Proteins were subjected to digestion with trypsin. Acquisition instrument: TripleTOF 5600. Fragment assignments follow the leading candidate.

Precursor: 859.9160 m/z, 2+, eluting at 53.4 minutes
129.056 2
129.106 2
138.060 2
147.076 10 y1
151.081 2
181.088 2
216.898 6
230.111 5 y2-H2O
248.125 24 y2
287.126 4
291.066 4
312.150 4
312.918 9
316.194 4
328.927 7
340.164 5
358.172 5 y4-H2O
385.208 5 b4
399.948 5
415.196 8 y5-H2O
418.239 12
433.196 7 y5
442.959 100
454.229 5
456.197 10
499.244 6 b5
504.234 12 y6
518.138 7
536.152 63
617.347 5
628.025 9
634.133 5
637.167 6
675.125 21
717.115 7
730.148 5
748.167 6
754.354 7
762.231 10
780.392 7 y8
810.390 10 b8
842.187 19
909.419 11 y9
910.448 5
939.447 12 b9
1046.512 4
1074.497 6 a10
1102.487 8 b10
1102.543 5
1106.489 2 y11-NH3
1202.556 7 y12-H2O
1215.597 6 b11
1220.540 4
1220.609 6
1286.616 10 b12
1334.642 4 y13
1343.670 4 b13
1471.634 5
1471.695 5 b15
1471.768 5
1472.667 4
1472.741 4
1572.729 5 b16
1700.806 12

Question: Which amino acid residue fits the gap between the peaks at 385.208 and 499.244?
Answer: They sit 114.036 apart, and that matches asparagine (N) (residue mass 114.043).

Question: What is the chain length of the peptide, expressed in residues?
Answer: The peptide has 17 residues.

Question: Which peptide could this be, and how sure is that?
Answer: ELAANPDVEYIAGGATQ, probability 98%

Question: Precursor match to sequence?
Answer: The error is +0.9 ppm relative to the theoretical m/z of 859.9152.